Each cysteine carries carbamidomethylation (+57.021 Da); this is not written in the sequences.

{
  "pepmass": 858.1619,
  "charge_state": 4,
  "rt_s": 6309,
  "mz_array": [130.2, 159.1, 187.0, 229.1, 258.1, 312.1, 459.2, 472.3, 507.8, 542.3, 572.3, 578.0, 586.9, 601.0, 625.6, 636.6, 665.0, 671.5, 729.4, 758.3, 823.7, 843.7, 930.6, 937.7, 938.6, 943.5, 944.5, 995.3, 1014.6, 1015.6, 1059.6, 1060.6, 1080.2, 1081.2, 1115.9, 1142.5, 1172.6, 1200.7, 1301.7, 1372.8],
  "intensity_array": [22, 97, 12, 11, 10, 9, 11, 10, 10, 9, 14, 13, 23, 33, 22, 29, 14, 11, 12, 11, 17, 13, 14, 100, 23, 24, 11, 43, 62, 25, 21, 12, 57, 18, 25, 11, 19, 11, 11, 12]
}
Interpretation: TALDRGDVDAWAGLDPMMAAAEIESGDVLFHR
Certainty: 99%
Mods: none | Elemental formula: C148H229N41O49S2 | Calculated monoisotopic mass: 3428.6129 Da | Matched intensity: 85% | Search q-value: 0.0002 | Neutral mass: 3428.618 Da
Fragment matches: immonium W = 159.1 | y_2 = 312.1 | y_3 = 459.2 | b_9^2+ = 472.3 | b_10^2+ = 507.8 | y_4 = 572.3 | y_10^2+ = 586.9 | b_11^2+ = 601.0 | y_17^3+ = 625.6 | b_12^2+ = 636.6 | b_13^2+ = 665.0 | y_5 = 671.5 | b_7 = 729.4 | y_15^2+ = 823.7 | y_7 = 843.7 | y_8 = 930.6 | y_17^2+ = 937.7 | b_9 = 943.5 | b_9 M+1 = 944.5 | y_18^2+ = 995.3 | b_10 = 1014.6 | b_10 M+1 = 1015.6 | y_9 = 1059.6 | y_9 M+1 = 1060.6 | y_20^2+ = 1080.2 | y_21^2+ = 1115.9 | y_10 or a_11 = 1172.6 | b_11 = 1200.7 | y_11 = 1301.7 | y_12 = 1372.8

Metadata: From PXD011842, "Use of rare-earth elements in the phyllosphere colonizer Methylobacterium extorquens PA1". The sample derives from Methylorubrum extorquens PA1. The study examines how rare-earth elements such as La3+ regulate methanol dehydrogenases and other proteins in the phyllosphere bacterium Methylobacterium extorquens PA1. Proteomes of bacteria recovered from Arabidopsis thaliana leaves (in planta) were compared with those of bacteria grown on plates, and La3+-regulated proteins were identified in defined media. Recorded for this sample: strain: PA1; material: bacterial cells. Proteins were subjected to digestion with trypsin. Precursors were fragmented using HCD; instrument: Orbitrap Fusion. Fragment masses are of low resolution, good to about 0.5 m/z.